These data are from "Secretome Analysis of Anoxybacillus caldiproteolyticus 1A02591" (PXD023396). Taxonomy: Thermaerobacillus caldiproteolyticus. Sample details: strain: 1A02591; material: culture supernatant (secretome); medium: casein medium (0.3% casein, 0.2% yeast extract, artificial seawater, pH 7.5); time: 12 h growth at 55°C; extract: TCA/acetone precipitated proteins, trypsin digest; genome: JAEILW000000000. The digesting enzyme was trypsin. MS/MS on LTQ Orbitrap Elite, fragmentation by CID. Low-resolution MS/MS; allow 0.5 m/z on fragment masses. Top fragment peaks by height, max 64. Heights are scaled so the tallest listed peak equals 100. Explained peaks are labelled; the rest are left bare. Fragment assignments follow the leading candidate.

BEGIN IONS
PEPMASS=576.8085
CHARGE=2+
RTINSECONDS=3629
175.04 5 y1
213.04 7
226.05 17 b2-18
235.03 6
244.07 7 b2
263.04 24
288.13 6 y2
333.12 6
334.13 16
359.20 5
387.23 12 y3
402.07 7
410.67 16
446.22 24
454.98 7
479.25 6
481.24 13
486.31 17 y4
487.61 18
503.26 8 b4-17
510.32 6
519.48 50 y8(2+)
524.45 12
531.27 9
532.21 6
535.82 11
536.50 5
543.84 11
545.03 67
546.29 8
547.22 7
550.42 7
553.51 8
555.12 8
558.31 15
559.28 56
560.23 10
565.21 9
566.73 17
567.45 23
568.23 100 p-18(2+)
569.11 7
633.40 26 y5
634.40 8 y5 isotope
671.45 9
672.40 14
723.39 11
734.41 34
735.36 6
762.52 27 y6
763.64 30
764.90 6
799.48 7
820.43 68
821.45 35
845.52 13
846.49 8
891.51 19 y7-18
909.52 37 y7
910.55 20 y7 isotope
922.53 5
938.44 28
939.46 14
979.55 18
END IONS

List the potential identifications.
DKM[Oxidation]EFVVLR - 99%

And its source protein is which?
Phosphoglycerol transferase MdoB-like AlkP superfamily enzyme (HNR31_000223, A0A7W0BWI9), residues 553 to 561.